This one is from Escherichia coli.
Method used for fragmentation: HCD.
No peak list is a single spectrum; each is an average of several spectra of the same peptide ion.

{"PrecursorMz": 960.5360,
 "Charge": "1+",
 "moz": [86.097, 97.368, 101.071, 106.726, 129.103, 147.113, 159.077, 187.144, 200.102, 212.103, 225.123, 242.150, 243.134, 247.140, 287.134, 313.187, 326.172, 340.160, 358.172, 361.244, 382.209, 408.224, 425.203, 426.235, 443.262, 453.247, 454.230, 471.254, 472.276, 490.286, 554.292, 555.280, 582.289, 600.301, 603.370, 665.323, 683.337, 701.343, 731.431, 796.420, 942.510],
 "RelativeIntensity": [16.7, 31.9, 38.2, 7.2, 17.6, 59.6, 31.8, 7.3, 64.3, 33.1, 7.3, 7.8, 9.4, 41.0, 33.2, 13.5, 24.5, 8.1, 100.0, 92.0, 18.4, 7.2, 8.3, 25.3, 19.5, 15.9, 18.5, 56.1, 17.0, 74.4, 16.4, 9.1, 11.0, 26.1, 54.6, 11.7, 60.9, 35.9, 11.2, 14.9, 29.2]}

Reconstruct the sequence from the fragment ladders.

The precursor is at m/z 960.5360, its charge is 1+, and its neutral mass is 959.529 Da.

y series, reading in from the C-terminus, initial value water plus a proton (19.018):
y1 147.113: +128.095 = K
y3 361.244: +214.131 = maybe L/I + T; order not shown
y4 490.286: +129.042 = E
y5 603.370: +113.084 = L/I
y6 731.431: +128.061 = Q
How far from the last y ion to MH+? 229.10 = maybe Q + T; order not shown

b ladder, read from the N-terminal end, beginning with a proton (1.007):
b2 159.077: +158.070 = maybe A + S, or G + T; order not shown
b4 358.172: +199.095 = maybe A + Q; order not shown
b5 471.254: +113.082 = L/I
b6 600.301: +129.047 = E
b7 701.343: +101.042 = T
Last b ion to MH+ minus water: 241.18 = maybe K + L/I; order not shown

The complement of y 731.431 lies 71.04 from b 159.077: A
The complement of y 147.113 lies 113.09 from b 701.343: L/I

That gives [158.070 Da]AQLETLK; these steps do not settle the rest. I and L are not distinguished.

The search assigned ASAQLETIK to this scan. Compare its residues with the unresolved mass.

158.070: AS, 158.069 by calculation
Calculated mass 959.529 Da; observed 959.529 Da.

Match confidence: 0.99
Explained peaks: 147.113 is y1 | 361.244 is y3 | 490.286 is y4 | 603.370 is y5 | 731.431 is y6 | 159.077 is b2 | 358.172 is b4 | 471.254 is b5 | 600.301 is b6 | 701.343 is b7 | 129.103 is y1-18 | 472.276 is y4-18 | 340.160 is b4-18 | 453.247 is b5-18 | 454.230 is b5-17 | 582.289 is b6-18 | 683.337 is b7-18 | 796.420 is b8-18 | 443.262 is a5 | 200.102 is int(AQ) | 225.123 is int(LE-18) | 242.150 is int(QL) | 243.134 is int(LE) | 287.134 is int(SAQ) | 313.187 is int(AQL) | 86.097 is imm(L/I) | 101.071 is imm(Q)